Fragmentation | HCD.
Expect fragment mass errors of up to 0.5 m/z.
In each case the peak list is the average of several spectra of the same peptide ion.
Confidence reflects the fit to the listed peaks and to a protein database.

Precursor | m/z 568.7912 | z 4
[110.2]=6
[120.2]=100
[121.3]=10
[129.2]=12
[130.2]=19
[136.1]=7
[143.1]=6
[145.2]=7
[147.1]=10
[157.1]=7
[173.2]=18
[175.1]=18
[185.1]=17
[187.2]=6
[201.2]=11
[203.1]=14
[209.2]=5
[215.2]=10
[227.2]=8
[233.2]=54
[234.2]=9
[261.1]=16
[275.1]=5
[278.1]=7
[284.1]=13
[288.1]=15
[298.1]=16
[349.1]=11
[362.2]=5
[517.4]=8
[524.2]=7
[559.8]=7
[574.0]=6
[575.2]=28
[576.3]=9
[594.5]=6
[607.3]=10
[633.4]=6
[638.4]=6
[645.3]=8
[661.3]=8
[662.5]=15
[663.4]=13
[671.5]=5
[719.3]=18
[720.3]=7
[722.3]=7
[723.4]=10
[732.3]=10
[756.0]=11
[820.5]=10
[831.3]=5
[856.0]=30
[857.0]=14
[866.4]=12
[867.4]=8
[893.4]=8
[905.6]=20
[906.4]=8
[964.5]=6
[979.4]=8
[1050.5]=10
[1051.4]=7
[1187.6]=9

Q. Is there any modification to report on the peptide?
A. The answer is no.

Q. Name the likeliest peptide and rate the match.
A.
#1 FLTTVAESVHHALFGSPEAMK, probability 99%

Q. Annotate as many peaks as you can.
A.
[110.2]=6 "?"
[120.2]=100 "immonium F"
[121.3]=10 "?"
[129.2]=12 "?"
[130.2]=19 "?"
[136.1]=7 "?"
[143.1]=6 "?"
[145.2]=7 "?"
[147.1]=10 "y1"
[157.1]=7 "?"
[173.2]=18 "?"
[175.1]=18 "y3++"
[185.1]=17 "?"
[187.2]=6 "?"
[201.2]=11 "?"
[203.1]=14 "?"
[209.2]=5 "?"
[215.2]=10 "?"
[227.2]=8 "?"
[233.2]=54 "a2"
[234.2]=9 "?"
[261.1]=16 "b2 or y2-NH3"
[275.1]=5 "?"
[278.1]=7 "y2"
[284.1]=13 "?"
[288.1]=15 "y5++"
[298.1]=16 "?"
[349.1]=11 "y3"
[362.2]=5 "b3"
[517.4]=8 "?"
[524.2]=7 "?"
[559.8]=7 "?"
[574.0]=6 "?"
[575.2]=28 "y5"
[576.3]=9 "y5 isotope"
[594.5]=6 "y11++"
[607.3]=10 "?"
[633.4]=6 "b6"
[638.4]=6 "b12-H2O++"
[645.3]=8 "y6-NH3"
[661.3]=8 "?"
[662.5]=15 "?"
[663.4]=13 "?"
[671.5]=5 "?"
[719.3]=18 "y7"
[720.3]=7 "y7 isotope"
[722.3]=7 "?"
[723.4]=10 "?"
[732.3]=10 "?"
[756.0]=11 "y14++"
[820.5]=10 "y15++"
[831.3]=5 "b8-H2O"
[856.0]=30 "y16++"
[857.0]=14 "?"
[866.4]=12 "y8"
[867.4]=8 "y8 isotope"
[893.4]=8 "?"
[905.6]=20 "y17++"
[906.4]=8 "?"
[964.5]=6 "?"
[979.4]=8 "y9"
[1050.5]=10 "y10"
[1051.4]=7 "y10 isotope"
[1187.6]=9 "y11"

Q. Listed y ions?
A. y1, y2, y3, y5, y7, y8, y9, y10, y11, y14, y15, y16 and y17.